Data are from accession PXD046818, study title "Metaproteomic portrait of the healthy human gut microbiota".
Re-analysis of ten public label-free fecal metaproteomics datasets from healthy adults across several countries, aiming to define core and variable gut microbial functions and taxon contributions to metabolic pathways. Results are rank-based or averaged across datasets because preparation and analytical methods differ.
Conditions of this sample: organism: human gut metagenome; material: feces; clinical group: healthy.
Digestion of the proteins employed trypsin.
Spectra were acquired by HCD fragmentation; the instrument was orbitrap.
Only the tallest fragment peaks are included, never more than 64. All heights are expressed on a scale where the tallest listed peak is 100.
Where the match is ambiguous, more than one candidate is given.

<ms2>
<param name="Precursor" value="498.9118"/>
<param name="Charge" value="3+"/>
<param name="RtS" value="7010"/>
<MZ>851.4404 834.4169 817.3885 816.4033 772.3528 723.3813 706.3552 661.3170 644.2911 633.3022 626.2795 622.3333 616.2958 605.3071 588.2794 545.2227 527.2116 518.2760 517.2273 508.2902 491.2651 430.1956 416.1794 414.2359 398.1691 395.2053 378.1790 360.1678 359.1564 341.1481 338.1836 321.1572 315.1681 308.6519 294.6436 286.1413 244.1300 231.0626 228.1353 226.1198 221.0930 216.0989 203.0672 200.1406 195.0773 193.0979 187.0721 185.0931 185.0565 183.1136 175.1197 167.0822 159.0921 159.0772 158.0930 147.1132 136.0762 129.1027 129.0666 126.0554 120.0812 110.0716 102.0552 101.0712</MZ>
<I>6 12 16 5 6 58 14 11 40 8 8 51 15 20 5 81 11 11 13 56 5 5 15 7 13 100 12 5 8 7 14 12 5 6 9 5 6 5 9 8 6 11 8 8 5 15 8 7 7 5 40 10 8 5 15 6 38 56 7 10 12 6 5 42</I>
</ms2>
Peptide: DDKGEVQTNLGYR - very high
Molecular formula: C62H99N19O24
Calculated mass: 1493.7110 Da
Mass error: +1.7 ppm
Explained intensity: 79%
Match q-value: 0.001
Precursor neutral mass: 1493.714 Da
Residues the ladder does not order: none
Labelled peaks: 101.0712 -> imm. Q, 102.0552 -> imm. E, 136.0762 -> imm. Y, 158.0930 -> y1-NH3, 159.0772 -> int. GE-CO, 175.1197 -> y1, 187.0721 -> int. GE, 193.0979 -> int. GY-CO, 200.1406 -> int. VQ-CO, 203.0672 -> a2, 216.0989 -> int. TN, 221.0930 -> int. GY, 228.1353 -> int. VQ, 231.0626 -> b2, 244.1300 -> int. DK, 286.1413 -> int. GEV, 315.1681 -> int. KGE, 321.1572 -> y2-NH3, 338.1836 -> y2, 341.1481 -> b3-H2O, 359.1564 -> b3, 378.1790 -> y3-NH3, 395.2053 -> y3, 398.1691 -> b4-H2O, 414.2359 -> int. KGEV, 416.1794 -> b4, 430.1956 -> int. DKGE, 491.2651 -> y4-NH3, 508.2902 -> y4, 517.2273 -> a5, 527.2116 -> b5-H2O, 545.2227 -> b5, 605.3071 -> y5-NH3, 616.2958 -> a6, 622.3333 -> y5, 626.2795 -> b6-H2O, 644.2911 -> b6, 706.3552 -> y6-NH3, 723.3813 -> y6, 772.3528 -> b7, 834.4169 -> y7-NH3, 851.4404 -> y7